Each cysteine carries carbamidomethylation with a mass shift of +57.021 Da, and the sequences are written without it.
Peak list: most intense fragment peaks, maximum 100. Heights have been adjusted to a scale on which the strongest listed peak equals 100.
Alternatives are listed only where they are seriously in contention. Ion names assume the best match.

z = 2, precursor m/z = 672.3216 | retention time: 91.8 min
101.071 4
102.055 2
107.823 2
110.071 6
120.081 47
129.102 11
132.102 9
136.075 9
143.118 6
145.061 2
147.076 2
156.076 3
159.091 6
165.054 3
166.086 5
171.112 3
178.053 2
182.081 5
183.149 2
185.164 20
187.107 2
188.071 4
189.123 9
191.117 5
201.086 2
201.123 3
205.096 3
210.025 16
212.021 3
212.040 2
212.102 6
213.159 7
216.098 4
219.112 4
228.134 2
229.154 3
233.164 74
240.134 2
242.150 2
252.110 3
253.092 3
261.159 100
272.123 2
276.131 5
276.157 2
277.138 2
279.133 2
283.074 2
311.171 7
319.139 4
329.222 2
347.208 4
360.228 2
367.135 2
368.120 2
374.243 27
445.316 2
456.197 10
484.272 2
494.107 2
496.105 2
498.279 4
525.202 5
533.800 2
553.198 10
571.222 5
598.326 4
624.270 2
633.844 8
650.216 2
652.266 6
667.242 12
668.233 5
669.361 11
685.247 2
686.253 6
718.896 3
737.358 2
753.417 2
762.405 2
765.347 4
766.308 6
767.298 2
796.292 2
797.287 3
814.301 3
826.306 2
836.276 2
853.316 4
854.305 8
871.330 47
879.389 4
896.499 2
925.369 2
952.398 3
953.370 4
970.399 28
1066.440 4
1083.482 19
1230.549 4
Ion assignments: 205.096 y1 +W; 319.139 y2 +N; 456.197 y3 +H; 571.222 y4 +D; 686.253 y5 +D; 814.301 y6 +Q; 871.330 y7 +G; 970.399 y8 +V; 1083.482 y9 +L; 1230.549 y10 +F; 261.159 b2 +LF; 374.243 b3 +L; 796.292 y6-H2O; 797.287 y6-NH3; 853.316 y7-H2O; 854.305 y7-NH3; 953.370 y8-NH3; 233.164 a2; 185.164 int. LV-CO; 213.159 int. LV; 252.110 int. HN; 253.092 int. DH; 360.228 int. FLV; 367.135 int. DHN; 368.120 int. DDH; 101.071 immonium Q; 110.071 immonium H; 120.081 immonium F; 159.091 immonium W
Candidate: LFLVGQDDHNW
Posterior probability: 0.99
Theoretical neutral mass: 1342.6306 Da; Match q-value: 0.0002; Neutral mass: 1342.629 Da; Residues the ladder does not order: none

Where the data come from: The sample derives from Homo sapiens. For digestion, chymotrypsin was used. These are HCD spectra acquired on Q Exactive Plus.